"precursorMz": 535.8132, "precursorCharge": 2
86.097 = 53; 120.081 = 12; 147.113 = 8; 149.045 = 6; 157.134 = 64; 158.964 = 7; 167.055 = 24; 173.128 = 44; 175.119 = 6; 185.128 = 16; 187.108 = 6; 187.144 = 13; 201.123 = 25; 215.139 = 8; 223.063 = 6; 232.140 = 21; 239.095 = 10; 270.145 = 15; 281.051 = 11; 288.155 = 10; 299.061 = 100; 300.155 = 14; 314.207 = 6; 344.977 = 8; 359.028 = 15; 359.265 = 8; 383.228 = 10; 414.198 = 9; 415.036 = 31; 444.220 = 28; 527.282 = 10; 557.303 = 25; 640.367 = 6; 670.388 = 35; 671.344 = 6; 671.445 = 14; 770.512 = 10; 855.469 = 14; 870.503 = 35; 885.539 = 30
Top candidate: SLSIILPDGR
Estimated confidence: almost certain, 99%
Competing matches: none
Modifications: none; Theoretical neutral mass: 1069.6132 Da; Precursor mass error: -1.2 ppm; Share of listed intensity explained: 40%; Cleavages seen: 7 of 9; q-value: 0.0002; Source protein: Putative subtilase family protein (NCAV_0189, A0A2K5AP55); Protein positions: 1614-1623; Measured neutral mass: 1069.612 Da
Annotated peaks: 86.097 -> imm. L/I | 173.128 -> a2 | 870.503 -> y8 | 670.388 -> y6 | 444.220 -> y4 | 557.303 -> y5 | 201.123 -> b2 | 232.140 -> y2 | 270.145 -> b3-H2O | 288.155 -> b3 | 383.228 -> b4-H2O | 175.119 -> y1 | 314.207 -> internal LSI

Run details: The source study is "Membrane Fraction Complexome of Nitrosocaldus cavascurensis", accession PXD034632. The origin of the sample is Candidatus Nitrosocaldus cavascurensis. Conditions of this sample: material: cell membrane fraction; medium: freshwater medium with 1 mM ammonium chloride and 1 mM pyruvate; setting: bioreactor batch culture at 68 °C, pH 7.0; extract: n-dodecyl-beta-D-maltoside solubilized membrane proteins, blue-native PAGE gel bands. Enzyme used for proteolysis: trypsin. The instrument in this experiment was Q Exactive HF. The software merged each recognised isotope cluster into one peak at charge 1.